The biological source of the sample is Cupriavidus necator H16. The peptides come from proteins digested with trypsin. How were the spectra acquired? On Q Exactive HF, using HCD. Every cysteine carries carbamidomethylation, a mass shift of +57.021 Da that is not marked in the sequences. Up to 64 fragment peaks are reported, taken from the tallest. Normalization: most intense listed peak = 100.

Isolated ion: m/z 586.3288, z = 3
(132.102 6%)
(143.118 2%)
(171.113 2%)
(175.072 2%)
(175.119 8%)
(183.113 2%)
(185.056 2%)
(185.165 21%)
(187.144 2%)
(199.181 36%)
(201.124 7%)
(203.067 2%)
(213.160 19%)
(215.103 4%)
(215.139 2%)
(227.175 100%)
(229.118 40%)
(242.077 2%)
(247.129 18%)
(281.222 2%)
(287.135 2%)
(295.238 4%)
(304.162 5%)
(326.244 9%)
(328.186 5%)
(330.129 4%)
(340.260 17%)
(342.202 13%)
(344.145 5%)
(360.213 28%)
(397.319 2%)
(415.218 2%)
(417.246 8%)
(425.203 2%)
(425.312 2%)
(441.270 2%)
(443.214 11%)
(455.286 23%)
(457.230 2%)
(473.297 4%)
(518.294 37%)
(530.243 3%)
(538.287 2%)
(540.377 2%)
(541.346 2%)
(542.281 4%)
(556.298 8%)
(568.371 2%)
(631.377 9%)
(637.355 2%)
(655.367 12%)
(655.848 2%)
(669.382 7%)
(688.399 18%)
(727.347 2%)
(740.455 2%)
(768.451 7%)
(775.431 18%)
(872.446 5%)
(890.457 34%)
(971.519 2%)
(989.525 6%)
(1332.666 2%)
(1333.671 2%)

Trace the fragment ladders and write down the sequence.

The precursor, m/z 586.3288 with charge state 3+, has neutral mass 1755.965 Da.

The y series goes from the C-terminus, and its starting value is water plus a proton (19.018):
y1 175.119: +156.101 = R
y2 304.162: +129.043 = E
y3 417.246: +113.084 = L/I
y4 518.294: +101.048 = T
y5 631.377: +113.083 = L/I
y6 688.399: +57.022 = G
y7 775.431: +87.032 = S
y8 890.457: +115.026 = D
y9 989.525: +99.068 = V
y? 1332.666: +343.141 = a stretch of undetermined residues
Last y -> MH+ (whole peptide): 424.31 = a stretch of undetermined residues

b series | from N-terminus | start H+ (1.007):
b2 213.160: +212.153 = a mass that would fit L/I + V
b3 326.244: +113.084 = L/I
b4 425.312: +99.068 = V
b6 655.367: +230.055 = maybe D + D
b7 768.451: +113.084 = L/I

From these steps alone: (212.153 Da)LV(230.055 Da)LVDSGLTLER. L is written for L/I.

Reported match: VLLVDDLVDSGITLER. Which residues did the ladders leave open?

212.153 = VL (calculated 212.152)
230.055 = DD (calculated 230.054)
Its calculated mass is 1755.962 Da, and the precursor gives 1755.965.

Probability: 0.99
Annotation:
y(1): 175.12
a(2): 185.17
b(2): 213.16
y(2)-NH3: 287.14
y(2): 304.16
b(3): 326.24
int LVD: 328.19
int VDD: 330.13
int DDL: 344.15
a(4): 397.32
int LVDS: 415.22
y(3): 417.25
b(4): 425.31
int LLVD: 441.27
int LVDD: 443.21
y(4): 518.29
y(5): 631.38
b(6)-H2O: 637.36
b(6): 655.37
y(6): 688.40
a(7): 740.46
b(7): 768.45
y(7): 775.43
y(8)-H2O: 872.45
y(8): 890.46
y(9)-H2O: 971.52
y(9): 989.53
y(12): 1332.67
y(12) iso1: 1333.67